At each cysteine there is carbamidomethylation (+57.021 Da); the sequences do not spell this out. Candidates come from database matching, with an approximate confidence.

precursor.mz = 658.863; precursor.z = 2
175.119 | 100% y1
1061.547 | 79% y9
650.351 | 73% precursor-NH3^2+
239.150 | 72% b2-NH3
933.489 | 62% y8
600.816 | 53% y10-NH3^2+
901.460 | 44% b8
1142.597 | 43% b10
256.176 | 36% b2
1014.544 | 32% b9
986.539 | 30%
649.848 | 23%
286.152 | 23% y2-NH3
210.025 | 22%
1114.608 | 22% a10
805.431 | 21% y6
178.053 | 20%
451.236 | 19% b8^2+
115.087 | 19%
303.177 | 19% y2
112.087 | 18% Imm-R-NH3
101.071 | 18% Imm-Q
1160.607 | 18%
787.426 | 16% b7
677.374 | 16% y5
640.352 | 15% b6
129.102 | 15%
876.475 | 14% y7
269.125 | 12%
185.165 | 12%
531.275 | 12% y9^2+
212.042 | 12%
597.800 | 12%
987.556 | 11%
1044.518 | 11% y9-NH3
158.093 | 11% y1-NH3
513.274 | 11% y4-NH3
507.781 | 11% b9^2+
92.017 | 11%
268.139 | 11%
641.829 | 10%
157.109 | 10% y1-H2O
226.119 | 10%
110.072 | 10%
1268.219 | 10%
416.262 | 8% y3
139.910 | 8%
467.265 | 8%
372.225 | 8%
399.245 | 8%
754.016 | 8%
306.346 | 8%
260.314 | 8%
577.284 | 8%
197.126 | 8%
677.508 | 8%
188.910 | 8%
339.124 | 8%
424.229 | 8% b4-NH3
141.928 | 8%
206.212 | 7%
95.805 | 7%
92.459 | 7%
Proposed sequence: VRQGAQFNIQR [99%]
Elemental formula: C56H93N21O16
Share of listed intensity explained: 69%
Backbone bonds with an ion: 9 of 10
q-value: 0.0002
Residues whose order the peaks leave open: V1-R2

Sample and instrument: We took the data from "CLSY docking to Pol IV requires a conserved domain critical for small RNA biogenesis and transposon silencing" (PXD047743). Organism(s): Arabidopsis thaliana. Recorded for this sample: material: flowers, immunoprecipitated. The sample was digested using trypsin. Measurements were performed with Q Exactive as the instrument.